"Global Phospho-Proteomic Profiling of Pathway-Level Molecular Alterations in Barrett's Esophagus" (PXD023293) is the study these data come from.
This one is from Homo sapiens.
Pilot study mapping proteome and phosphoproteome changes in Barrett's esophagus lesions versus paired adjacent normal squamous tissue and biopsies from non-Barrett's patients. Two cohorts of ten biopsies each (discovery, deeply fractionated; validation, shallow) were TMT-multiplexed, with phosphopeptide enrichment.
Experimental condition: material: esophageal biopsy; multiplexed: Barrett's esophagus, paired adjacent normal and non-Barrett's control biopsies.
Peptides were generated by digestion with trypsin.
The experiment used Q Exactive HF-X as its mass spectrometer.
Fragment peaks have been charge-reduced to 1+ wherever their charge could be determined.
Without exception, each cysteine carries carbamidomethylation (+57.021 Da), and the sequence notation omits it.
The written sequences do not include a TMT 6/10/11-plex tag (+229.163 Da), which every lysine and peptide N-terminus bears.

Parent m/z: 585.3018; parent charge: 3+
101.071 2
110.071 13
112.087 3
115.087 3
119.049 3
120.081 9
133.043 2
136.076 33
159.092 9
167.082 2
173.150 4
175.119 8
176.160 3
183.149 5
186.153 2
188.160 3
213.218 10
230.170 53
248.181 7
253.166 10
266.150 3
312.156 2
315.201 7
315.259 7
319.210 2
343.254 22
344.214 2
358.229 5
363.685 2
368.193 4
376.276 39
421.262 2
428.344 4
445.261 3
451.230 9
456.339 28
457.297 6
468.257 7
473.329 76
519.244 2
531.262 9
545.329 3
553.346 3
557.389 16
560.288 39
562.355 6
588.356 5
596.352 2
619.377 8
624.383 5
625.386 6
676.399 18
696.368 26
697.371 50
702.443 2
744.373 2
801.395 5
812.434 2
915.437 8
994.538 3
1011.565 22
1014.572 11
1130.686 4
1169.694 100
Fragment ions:
m/z 376.276: y1+ +K
m/z 562.355: y2+ +W
m/z 619.377: y3+ +G
m/z 676.399: y4+ +G
m/z 358.229: b1+ +Q
m/z 445.261: b2+ +S
m/z 560.288: b3+ +D
m/z 744.373: b5+ +PS
m/z 801.395: b6+ +G
m/z 915.437: b7+ +N
m/z 545.329: y2-NH3+
m/z 101.071: Q immonium
m/z 136.076: Y immonium
m/z 159.092: W immonium
m/z 230.170: tag ion
Candidate: QSDPSGNYGGWK, 99%
Theoretical neutral mass: 1752.8837 Da; Error: -0.1 ppm; Explained intensity: 30%; Backbone bonds with an ion: 10 of 11; Protein: Proteasome subunit alpha type-4 (PSMA4, P25789); Protein positions: 149-160; Species: Homo sapiens; Observed mass: 1752.884 Da